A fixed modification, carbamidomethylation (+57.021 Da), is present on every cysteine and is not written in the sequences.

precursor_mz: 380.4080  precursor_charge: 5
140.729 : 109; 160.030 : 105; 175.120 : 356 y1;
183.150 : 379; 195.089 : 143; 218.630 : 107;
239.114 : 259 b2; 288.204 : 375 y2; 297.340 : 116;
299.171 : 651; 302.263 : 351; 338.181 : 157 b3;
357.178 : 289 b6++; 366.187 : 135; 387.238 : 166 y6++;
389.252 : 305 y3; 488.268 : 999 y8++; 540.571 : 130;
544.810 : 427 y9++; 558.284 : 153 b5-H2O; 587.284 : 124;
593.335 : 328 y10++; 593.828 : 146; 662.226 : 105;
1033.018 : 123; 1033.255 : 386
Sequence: THVTHHPISDREVTLR
Match confidence: confident, 99%
Calculated monoisotopic mass: 1896.9918 Da; Mass error: +6.2 ppm; Bonds covered: 9 of 15; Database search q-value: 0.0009; Stretches of unproven order: T1-H2, T4-H6, S9-D10, R11-V13

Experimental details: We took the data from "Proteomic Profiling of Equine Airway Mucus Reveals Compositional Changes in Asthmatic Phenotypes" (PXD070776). Taxon: Equus caballus. The sample: material: airway mucus from bronchoalveolar lavage fluid; extract: Alcian Blue precipitated mucus pellet, FASP tryptic digest. Proteolytic enzyme: trypsin. Mass spectrometer: Q Exactive HF. Fragmentation method: HCD.